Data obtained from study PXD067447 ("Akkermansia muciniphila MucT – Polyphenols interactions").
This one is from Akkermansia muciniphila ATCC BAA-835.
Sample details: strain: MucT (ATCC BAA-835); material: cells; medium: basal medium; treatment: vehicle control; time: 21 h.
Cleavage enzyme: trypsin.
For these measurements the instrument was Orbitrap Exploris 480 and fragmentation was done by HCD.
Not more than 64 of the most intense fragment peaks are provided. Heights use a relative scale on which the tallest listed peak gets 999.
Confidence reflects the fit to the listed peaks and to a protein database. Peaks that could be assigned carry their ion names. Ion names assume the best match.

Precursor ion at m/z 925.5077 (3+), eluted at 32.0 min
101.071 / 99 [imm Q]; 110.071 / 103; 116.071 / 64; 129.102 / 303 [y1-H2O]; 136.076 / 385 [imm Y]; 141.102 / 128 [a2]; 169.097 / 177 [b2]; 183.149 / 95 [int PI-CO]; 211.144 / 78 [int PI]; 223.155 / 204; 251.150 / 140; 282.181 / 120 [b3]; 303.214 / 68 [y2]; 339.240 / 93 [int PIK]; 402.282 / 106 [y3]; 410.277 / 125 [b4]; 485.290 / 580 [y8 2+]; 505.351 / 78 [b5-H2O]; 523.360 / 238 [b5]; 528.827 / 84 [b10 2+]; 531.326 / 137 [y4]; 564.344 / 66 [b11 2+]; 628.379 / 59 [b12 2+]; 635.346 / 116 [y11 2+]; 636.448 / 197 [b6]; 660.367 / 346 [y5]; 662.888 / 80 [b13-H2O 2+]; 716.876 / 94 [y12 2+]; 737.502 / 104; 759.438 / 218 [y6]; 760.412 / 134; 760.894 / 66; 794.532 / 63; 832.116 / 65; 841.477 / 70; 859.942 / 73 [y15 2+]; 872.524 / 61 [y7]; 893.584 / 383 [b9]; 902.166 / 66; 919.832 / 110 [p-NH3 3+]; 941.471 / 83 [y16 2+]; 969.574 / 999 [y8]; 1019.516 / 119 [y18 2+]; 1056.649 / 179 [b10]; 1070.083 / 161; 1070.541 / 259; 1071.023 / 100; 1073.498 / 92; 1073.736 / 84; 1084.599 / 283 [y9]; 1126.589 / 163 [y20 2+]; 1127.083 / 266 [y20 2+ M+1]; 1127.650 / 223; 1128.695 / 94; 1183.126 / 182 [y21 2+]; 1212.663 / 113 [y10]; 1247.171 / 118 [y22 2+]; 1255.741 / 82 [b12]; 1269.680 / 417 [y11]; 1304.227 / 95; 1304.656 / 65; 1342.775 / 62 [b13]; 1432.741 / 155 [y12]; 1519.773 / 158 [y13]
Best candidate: APIKLITGVYAQSYGQDPLVEEVRK (prob. 99%)
Modifications: none
Formula: C126H204N32O38
Error: -0.1 ppm
Protein match: methylmalonyl-CoA mutase (Amuc_1983, B2UNS8)
Position in protein: 547-571
Protein's organism: Akkermansia muciniphila
Observed mass: 2773.501 Da
Order taken from the database: A1-P2, G8-V9, R24-K25